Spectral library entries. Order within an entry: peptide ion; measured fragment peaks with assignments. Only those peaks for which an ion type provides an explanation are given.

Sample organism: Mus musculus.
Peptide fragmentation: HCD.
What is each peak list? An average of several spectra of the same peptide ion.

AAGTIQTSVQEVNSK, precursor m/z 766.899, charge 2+
129.102 84.1 <y1-H2O>
130.086 26.4 <y1-NH3>
131.081 14.3 <internal GT-CO>
143.081 54.3 <b2>
147.112 40.0 <y1>
159.076 13.4 <internal GT>
200.102 23.8 <b3>
234.145 33.1 <y2>
242.149 33.2 <internal IQ>
283.139 93.4 <b4-H2O>
301.149 75.7 <b4>
325.184 12.9 <internal TIQ-H2O>
343.197 14.5 <internal TIQ>
348.188 70.9 <y3>
357.176 15.2 <internal VQE>
396.223 39.0 <b5-H2O>
447.254 47.5 <y4>
576.299 29.7 <y5>
687.323 26.1 <y6-NH3>
704.349 38.1 <y6>
803.417 14.7 <y7>
890.460 62.8 <y8>
991.499 100.0 <y9>
1102.541 47.9 <y10-NH3>
1119.556 75.0 <y10>
1232.634 27.9 <y11>
Match probability: 99%